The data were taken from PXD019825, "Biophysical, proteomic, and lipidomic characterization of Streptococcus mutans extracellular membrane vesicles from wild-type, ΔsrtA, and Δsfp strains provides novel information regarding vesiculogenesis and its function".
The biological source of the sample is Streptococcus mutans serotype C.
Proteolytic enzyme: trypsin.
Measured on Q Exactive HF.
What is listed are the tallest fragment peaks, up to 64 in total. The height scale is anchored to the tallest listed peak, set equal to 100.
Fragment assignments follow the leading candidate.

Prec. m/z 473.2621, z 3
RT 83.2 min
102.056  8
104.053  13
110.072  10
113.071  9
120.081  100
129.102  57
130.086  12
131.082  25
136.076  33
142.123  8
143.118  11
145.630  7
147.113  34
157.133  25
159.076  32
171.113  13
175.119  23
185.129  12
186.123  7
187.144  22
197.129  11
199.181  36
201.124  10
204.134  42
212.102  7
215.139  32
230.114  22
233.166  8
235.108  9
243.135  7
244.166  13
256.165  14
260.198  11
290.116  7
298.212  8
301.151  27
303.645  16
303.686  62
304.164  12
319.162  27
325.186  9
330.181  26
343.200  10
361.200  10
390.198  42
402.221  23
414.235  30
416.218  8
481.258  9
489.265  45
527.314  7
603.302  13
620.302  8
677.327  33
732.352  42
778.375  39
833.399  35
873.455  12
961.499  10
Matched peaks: y1 +K = 147.113 | y2 +G = 204.134 | y3 +D = 319.162 | y4 +A = 390.198 | y5 +V = 489.265 | y6 +M = 620.302 | y7 +G = 677.327 | y8 +T = 778.375 | b2 +AS = 159.076 | b3 +A = 230.114 | b4 +A = 301.151 | b5 +L = 414.235 | b6 +I = 527.314 | y1-H2O = 129.102 | y1-NH3 = 130.086 | y2-H2O = 186.123 | y9-H2O = 873.455 | b3-H2O = 212.102 | a2 = 131.082 | int AAL = 256.165 | int TGM = 290.116 | int ALI = 298.212 | int SAAL = 343.200 | M immonium = 104.053
Top candidate: ASAALILTGMVADGK 99%
Mods: none
Theoretical neutral mass: 1416.7647 Da
Mass error: -0.1 ppm
Species: Streptococcus mutans
Precursor neutral mass: 1416.764 Da